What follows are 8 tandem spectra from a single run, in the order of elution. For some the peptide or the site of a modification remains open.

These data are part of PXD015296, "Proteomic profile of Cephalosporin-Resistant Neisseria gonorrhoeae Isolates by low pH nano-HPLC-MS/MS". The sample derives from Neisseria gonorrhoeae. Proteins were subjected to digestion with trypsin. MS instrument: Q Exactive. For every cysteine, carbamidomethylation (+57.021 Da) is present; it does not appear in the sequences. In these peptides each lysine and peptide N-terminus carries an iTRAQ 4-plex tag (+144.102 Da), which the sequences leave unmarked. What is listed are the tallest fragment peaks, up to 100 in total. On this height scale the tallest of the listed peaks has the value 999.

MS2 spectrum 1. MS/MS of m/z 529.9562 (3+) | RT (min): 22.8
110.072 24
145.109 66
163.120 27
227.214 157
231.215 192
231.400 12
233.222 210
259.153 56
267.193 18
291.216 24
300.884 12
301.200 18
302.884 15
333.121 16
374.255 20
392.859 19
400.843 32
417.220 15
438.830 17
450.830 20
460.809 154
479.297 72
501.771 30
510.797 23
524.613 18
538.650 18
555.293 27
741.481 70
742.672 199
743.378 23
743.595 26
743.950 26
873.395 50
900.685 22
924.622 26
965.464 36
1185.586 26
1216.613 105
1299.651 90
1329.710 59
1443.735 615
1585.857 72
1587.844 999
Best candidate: NIAKPCDTSK with a sodium ion in place of a proton (+21.982 Da) (unlocalised)
Est. probability: 40%
Peaks accounted for: 145.109 intact tag | 259.153 b1 | 291.216 y1 | 479.297 y3 | 555.293 b7++ | 873.395 y6 | 1329.710 y9

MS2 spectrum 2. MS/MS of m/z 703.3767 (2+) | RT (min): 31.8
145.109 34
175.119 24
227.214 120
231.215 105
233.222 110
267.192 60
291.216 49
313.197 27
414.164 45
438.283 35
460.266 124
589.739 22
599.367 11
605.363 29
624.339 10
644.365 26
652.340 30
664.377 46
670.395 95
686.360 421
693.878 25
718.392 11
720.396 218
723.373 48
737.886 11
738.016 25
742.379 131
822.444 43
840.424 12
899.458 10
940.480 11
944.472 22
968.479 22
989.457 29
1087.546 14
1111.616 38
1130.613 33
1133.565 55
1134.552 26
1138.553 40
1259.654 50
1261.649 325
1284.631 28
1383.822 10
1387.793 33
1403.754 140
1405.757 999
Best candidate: MGKDPEFK and a sodium ion in place of a proton (+21.982 Da), position not fixed by the fragments
Est. probability: 90%
Peaks accounted for: 145.109 intact tag | 291.216 y1 | 438.283 y2 | 605.363 b3 | 686.360 y4 | 720.396 b4 | 940.480 a6 | 968.479 b6 | 1130.613 y7 | 1405.757 precursor

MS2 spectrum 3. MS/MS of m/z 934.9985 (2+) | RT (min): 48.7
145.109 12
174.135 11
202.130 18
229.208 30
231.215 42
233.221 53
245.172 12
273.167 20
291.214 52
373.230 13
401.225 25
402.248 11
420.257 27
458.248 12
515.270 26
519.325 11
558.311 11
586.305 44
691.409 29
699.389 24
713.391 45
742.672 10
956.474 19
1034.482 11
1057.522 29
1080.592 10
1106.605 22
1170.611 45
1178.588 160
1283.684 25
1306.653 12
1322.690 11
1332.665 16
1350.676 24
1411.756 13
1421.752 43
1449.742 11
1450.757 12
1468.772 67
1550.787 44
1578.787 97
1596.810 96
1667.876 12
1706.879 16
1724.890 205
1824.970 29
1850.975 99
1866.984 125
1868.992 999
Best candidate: GAQGGAILTGADATVEK, carrying a sodium ion in place of a proton (+21.982 Da) at an undetermined site
Est. probability: 90%
Peaks accounted for: 145.109 intact tag | 174.135 a1 | 202.130 b1 | 245.172 a2 | 273.167 b2 | 291.214 y1 | 373.230 a3 | 401.225 b3 | 402.248 y2-H2O | 420.257 y2 | 458.248 b4 | 515.270 b5 | 519.325 y3 | 558.311 a6 | 586.305 b6 | 691.409 y5 | 699.389 b7 | 956.474 y8 | 1057.522 y9 | 1170.611 y10 | 1178.588 b12 | 1283.684 y11 | 1332.665 b14-H2O | 1350.676 b14 | 1411.756 y13 | 1421.752 a15 | 1449.742 b15 | 1450.757 y14-H2O | 1468.772 y14 | 1550.787 a16 | 1578.787 b16 | 1667.876 y16 | 1868.992 precursor

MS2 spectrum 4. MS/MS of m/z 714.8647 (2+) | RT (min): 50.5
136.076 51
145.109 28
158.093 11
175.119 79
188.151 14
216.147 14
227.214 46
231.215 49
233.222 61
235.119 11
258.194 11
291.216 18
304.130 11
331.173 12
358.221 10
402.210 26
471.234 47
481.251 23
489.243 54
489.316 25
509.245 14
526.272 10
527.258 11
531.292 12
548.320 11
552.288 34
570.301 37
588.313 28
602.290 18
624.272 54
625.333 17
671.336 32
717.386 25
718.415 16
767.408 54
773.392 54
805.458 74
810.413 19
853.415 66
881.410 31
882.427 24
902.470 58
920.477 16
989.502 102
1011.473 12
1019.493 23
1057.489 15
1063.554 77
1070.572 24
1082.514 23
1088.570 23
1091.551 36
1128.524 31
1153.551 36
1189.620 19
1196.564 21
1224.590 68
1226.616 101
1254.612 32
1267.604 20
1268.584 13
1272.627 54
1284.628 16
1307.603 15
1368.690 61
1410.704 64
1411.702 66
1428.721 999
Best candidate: AAAEDSGLPLYR plus a sodium ion in place of a proton (+21.982 Da), site not determined
Est. probability: 90%
Peaks accounted for: 136.076 Imm-Y | 145.109 intact tag | 158.093 y1-NH3 | 175.119 y1 | 188.151 a1 | 216.147 b1 | 358.221 b3 | 481.251 a4 | 509.245 b4 | 527.258 y9-H2O++ | 531.292 y4-NH3 | 548.320 y4 | 624.272 b5 | 805.458 y7 | 853.415 a8 | 881.410 b8 | 902.470 y8-H2O | 920.477 y8 | 1063.554 a10 | 1091.551 b10 | 1196.564 y11-NH3 | 1226.616 a11 | 1254.612 b11 | 1428.721 precursor

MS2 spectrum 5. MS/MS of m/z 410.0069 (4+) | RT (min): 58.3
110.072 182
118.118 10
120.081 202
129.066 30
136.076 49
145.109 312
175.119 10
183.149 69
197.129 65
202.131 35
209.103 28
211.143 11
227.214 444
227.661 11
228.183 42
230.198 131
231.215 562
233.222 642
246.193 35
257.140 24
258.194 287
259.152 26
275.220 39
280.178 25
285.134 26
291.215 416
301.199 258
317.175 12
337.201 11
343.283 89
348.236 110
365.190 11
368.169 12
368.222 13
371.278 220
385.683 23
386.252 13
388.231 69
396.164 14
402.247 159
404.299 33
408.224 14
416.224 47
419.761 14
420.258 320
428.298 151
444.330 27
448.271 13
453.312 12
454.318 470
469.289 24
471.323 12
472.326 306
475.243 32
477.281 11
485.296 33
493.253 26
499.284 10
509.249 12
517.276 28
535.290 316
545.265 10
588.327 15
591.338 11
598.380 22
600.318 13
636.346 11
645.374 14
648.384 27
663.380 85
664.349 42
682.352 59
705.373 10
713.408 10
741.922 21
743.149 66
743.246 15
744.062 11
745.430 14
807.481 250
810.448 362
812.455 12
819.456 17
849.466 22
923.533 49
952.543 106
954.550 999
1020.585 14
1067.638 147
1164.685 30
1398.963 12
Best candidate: LITPIFKDEK at M+1
Est. probability: 99%
Modifications: only the fixed ones; Cleavages seen: 9 of 9
Peaks accounted for: 120.081 Imm-F | 145.109 intact tag | 183.149 int(PI-CO) | 211.143 int(PI) | 230.198 a1 | 258.194 b1 | 291.215 y1 | 343.283 a2 | 371.278 b2 | 388.231 int(KD) | 402.247 y2-H2O | 420.258 y2 | 444.330 a3 | 454.318 b3-H2O | 472.326 b3 | 517.276 y3-H2O | 535.290 y3 | 648.384 int(IFKD) | 807.481 y4 | 954.550 y5 | 1067.638 y6 | 1164.685 y7

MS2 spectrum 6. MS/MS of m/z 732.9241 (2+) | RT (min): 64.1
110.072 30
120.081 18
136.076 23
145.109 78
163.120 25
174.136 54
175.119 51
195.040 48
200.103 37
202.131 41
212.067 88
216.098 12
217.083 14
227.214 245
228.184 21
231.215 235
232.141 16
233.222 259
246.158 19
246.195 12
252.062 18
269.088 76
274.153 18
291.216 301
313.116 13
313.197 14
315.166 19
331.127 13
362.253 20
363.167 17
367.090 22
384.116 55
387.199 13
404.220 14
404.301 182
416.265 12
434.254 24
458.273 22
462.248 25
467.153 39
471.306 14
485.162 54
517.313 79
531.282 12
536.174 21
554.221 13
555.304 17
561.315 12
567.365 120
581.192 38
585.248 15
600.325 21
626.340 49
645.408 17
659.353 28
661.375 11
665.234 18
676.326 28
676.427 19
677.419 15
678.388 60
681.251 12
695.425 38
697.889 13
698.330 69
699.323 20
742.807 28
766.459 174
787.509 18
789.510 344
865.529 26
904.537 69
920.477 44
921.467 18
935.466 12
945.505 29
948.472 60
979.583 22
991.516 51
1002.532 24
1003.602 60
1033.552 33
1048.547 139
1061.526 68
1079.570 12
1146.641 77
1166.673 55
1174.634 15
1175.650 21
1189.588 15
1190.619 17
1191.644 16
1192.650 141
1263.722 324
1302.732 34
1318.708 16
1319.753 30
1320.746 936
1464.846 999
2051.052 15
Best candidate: GPYVDLHLLK and a sodium ion in place of a proton (+21.982 Da), position not fixed by the fragments
Est. probability: 90%
Peaks accounted for: 110.072 Imm-H | 136.076 Imm-Y | 145.109 intact tag | 174.136 a1 | 202.131 b1 | 291.216 y1 | 404.301 y2 | 434.254 a3 | 462.248 b3 | 531.282 b8++ | 561.315 b4 | 698.330 b5 | 904.537 y6 | 920.477 a7 | 948.472 b7 | 1003.602 y7 | 1146.641 a9 | 1166.673 y8 | 1174.634 b9 | 1263.722 y9 | 1464.846 precursor

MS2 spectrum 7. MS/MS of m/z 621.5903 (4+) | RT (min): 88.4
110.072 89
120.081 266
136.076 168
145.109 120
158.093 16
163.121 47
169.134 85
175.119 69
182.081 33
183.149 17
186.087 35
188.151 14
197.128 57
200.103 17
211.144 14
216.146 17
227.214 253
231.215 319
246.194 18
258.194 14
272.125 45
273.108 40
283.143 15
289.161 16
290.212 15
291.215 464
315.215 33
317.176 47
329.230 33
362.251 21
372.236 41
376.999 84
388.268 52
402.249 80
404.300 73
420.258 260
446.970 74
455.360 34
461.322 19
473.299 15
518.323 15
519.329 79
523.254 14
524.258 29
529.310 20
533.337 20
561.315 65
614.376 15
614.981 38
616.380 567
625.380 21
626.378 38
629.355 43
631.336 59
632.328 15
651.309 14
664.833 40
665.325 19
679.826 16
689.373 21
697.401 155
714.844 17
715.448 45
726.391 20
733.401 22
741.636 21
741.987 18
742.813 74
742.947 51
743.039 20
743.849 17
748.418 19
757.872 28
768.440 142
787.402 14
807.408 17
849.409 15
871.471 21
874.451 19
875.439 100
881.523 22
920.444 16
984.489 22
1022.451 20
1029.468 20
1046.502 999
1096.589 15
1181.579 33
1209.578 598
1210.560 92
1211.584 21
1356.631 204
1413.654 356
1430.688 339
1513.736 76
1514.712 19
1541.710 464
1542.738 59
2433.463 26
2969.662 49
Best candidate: IAREEMGDYFGQILVPVEK at M+1
Est. probability: 99%
Modifications: only the fixed ones; Cleavages seen: 14 of 18
Peaks accounted for: 120.081 Imm-F | 136.076 Imm-Y | 145.109 intact tag | 158.093 int(GQ-CO) | 169.134 int(VP-CO) | 186.087 int(GQ) | 197.128 int(VP) | 258.194 b1 | 291.215 y1 | 329.230 b2 | 402.249 y2-H2O | 420.258 y2 | 519.329 y3 | 614.376 b4 | 616.380 y4 | 715.448 y5 | 726.391 b5-NH3 | 874.451 b6 | 875.439 b14-H2O++ | 1029.468 b8-NH3 | 1046.502 b8 | 1181.579 a9 | 1209.578 b9 | 1356.631 b10 | 1413.654 b11 | 1541.710 b12

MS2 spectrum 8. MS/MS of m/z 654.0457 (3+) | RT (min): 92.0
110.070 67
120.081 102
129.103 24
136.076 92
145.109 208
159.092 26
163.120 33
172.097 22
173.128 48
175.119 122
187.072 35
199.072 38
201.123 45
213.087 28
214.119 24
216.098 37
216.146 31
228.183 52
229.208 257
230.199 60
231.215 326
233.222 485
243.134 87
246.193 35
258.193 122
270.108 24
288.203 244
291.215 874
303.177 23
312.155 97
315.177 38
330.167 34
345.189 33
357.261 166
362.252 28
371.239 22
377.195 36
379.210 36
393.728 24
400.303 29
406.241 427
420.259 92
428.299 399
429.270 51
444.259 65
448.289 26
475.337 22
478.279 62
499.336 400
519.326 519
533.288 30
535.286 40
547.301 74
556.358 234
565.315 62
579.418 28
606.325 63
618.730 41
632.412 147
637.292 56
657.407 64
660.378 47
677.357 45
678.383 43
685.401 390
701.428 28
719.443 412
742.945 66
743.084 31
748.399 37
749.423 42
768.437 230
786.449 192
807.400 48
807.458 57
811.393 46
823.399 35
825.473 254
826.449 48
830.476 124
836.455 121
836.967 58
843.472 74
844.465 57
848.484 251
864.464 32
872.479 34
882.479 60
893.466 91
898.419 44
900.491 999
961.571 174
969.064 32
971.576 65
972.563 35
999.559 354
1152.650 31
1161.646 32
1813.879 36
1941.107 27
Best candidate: LVAAGETGGVLESLLDK
Est. probability: 99%
Modifications: only the fixed ones; Cleavages seen: 16 of 16; Peptide ends: one end was not made by the enzyme
Peaks accounted for: 145.109 intact tag | 173.128 int(SL-CO) | 187.072 int(GE) | 201.123 int(SL) | 214.119 int(GGV) | 216.098 int(TGG) | 230.199 a1 | 243.134 int(LE) | 258.193 b1 | 291.215 y1 | 312.155 int(LES-H2O) | 330.167 int(LES) | 357.261 b2 | 400.303 a3 | 406.241 y2 | 428.299 b3 | 499.336 b4 | 519.326 y3 | 556.358 b5 | 632.412 y4 | 657.407 a6 | 685.401 b6 | 701.428 y5-H2O | 719.443 y5 | 768.437 b7-H2O | 786.449 b7 | 830.476 y6-H2O | 843.472 b8 | 848.484 y6 | 882.479 b9-H2O | 900.491 b9 | 961.571 y7 | 999.559 b10